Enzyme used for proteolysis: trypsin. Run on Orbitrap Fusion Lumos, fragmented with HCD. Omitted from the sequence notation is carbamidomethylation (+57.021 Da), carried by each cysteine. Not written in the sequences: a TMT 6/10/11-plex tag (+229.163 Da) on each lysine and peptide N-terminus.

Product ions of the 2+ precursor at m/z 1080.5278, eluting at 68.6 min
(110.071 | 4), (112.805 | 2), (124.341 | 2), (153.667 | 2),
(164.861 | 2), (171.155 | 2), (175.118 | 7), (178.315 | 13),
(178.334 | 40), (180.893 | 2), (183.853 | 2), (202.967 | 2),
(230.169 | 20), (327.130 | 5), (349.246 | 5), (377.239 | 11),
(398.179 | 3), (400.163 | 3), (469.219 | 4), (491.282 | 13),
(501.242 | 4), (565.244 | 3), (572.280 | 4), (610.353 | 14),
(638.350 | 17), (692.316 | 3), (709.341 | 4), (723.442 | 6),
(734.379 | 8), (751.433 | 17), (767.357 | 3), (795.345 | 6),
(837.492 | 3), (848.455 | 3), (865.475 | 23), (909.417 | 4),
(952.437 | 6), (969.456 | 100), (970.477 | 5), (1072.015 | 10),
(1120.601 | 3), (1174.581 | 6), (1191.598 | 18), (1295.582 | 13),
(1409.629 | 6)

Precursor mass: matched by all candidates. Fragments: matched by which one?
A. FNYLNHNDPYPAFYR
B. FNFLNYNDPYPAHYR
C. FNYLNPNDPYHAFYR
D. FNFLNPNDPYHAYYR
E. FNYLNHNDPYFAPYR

FNFLNPNDPYHAYYR, choice D. How many b and y ions match? 3 for A, 8 for B, 3 for C, 13 for D and 3 for E.

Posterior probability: 99%
Fragment matches:
110.071,immonium H
175.118,y1
230.169,tag ion
327.130,internal-YY
349.246,a1
377.239,b1
398.179,internal-PYH
469.219,internal-PYHA
491.282,b2
501.242,y3
572.280,y4
610.353,a3
638.350,b3
692.316,y5-NH3
709.341,y5
723.442,a4
751.433,b4
795.345,internal-PYHAYY
848.455,b5-NH3
865.475,b5
952.437,y7-NH3
969.456,y7
1072.015,precursor-NH3²⁺
1174.581,b8-NH3
1191.598,b8
1295.582,y10
1409.629,y11